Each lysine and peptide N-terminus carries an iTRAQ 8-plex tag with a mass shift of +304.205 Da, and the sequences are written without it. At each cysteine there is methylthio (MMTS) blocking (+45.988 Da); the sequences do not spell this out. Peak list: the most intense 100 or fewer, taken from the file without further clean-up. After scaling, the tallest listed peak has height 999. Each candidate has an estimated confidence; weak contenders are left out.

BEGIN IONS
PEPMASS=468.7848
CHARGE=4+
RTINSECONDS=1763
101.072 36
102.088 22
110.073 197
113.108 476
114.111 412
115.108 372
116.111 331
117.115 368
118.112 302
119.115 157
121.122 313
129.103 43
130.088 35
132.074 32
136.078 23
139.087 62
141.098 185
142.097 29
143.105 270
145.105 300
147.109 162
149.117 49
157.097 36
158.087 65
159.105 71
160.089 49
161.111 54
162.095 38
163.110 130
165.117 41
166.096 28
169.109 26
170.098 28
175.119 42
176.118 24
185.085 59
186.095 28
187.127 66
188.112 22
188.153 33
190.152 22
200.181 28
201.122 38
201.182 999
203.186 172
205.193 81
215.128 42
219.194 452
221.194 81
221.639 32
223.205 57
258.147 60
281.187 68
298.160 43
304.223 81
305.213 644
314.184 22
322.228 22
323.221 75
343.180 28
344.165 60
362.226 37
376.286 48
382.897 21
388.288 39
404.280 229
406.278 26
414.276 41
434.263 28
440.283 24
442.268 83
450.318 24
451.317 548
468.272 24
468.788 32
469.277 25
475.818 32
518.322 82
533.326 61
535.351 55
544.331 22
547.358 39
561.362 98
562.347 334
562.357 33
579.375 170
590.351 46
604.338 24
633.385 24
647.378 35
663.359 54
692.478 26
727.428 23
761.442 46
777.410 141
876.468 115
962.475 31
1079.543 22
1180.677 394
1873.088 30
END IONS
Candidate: VNKDDIQK
Probability: 0.99
Theoretical neutral mass: 1871.1244 Da; Precursor error: -7.7 ppm; Explained intensity: 49%; Backbone bonds with an ion: 7 of 7; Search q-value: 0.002
Identified fragments: 451.32 [y1 +K]; 579.38 [y2 +Q]; 404.28 [b1 +V]; 518.32 [b2 +N]; 475.82 [b3 2+ +K]; 533.33 [b4 2+ +D]; 1180.68 [b5 +D]; 647.38 [b6 2+ +I]; 561.36 [y2-H2O]; 562.35 [y2-NH3]; 376.29 [a1]; 468.79 [precursor 4+]; 663.36 [int(KDD)]; 101.07 [Q immonium]; 305.21 [whole tag]; 113.11 [reporter ion]; 114.11 [reporter ion]; 115.11 [reporter ion]; 116.11 [reporter ion]; 117.12 [reporter ion]; 118.11 [reporter ion]; 119.12 [reporter ion]; 121.12 [reporter ion]

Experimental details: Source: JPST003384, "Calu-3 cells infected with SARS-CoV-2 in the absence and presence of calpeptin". The sample analysed here came from Homo sapiens. Experimental condition: strain: Calu-3; material: cells. enzyme=trypsin. Data acquired on TripleTOF 5600.